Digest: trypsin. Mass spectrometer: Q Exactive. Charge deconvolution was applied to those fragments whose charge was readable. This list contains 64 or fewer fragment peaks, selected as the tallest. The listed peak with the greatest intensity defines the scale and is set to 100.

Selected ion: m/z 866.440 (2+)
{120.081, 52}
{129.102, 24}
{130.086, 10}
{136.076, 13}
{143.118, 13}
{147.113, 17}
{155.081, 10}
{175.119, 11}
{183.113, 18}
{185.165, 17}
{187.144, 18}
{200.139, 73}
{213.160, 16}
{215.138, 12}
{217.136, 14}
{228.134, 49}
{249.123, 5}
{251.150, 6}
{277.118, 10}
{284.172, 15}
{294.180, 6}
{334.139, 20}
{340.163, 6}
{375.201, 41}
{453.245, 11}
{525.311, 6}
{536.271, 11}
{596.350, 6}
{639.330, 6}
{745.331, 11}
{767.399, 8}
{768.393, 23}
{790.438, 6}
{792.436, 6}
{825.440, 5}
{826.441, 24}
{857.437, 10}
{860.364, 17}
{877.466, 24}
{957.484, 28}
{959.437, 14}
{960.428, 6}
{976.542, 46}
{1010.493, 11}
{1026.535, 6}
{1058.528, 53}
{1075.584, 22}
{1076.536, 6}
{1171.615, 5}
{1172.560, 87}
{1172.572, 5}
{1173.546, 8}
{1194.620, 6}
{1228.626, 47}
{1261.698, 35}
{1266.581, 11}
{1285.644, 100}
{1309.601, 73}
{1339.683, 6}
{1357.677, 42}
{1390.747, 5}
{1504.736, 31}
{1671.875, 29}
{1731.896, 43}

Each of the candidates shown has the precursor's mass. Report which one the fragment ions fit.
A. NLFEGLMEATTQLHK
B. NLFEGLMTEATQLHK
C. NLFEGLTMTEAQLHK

Option C: NLFEGLTMTEAQLHK. Tally of matched b and y ions: 10 for A, 11 for B and 13 for C.

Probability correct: 99%
Matched peaks: 120.081 = Imm-F | 129.102 = y1-18 | 130.086 = y1-17 | 147.113 = y1 | 200.139 = a2 | 228.134 = b2 | 284.172 = y2 | 334.139 = int. FEG | 375.201 = b3 | 525.311 = y4 | 596.350 = y5 | 826.441 = y7 | 857.437 = precursor-18^2 | 957.484 = y8 | 1058.528 = y9 | 1171.615 = y10 | 1228.626 = y11 | 1339.683 = y12-18 | 1357.677 = y12 | 1504.736 = y13